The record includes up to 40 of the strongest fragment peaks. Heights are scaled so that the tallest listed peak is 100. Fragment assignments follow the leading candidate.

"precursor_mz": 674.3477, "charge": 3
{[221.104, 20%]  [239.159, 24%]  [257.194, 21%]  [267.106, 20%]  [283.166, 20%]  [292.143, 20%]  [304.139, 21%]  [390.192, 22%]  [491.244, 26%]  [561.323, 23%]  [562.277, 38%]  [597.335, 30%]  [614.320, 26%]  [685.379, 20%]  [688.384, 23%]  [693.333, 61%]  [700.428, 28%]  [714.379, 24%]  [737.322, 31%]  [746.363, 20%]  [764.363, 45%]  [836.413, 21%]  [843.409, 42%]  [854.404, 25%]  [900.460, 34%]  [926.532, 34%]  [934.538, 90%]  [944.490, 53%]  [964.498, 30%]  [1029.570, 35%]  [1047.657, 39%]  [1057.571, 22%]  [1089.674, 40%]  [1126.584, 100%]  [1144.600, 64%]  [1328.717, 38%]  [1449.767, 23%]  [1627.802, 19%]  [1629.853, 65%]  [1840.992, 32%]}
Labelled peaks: 1126.584 b10-H2O+, 1144.600 b10+, 693.333 y6+, 944.490 b8+, 764.363 y7+, 843.409 b7+, 562.277 y5+, 1328.717 b12+, 1029.570 a9+, 964.498 y9+, 491.244 y4+, 714.379 b6+, 1057.571 b9+, 390.192 y3+, 304.139 int(MAT), 746.363 y7-H2O+
Assignment: SDRLIEETISIAMATKEN (near certain)
Calculated monoisotopic mass: 2020.0147 Da
Explained intensity: 47%
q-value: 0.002
Order taken from the database: S1-E6, K16-N18

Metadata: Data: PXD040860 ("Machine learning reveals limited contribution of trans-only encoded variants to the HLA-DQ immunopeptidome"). The sample was taken from Homo sapiens. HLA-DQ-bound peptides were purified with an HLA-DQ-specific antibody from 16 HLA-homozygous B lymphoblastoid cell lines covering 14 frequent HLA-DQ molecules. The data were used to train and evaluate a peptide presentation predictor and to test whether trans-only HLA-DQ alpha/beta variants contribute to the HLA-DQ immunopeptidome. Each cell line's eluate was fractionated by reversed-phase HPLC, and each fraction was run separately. Sample conditions: run type: fraction series; strain: IHW09052; material: HLA-homozygous B lymphoblastoid cells; medium: RPMI with 15% fetal bovine serum and sodium pyruvate; extract: HLA-DQ-bound peptides (SPVL3 antibody affinity eluate); fraction: RP-HPLC fraction 25. No protease was used to prepare these peptides. Source instrument: TripleTOF 5600.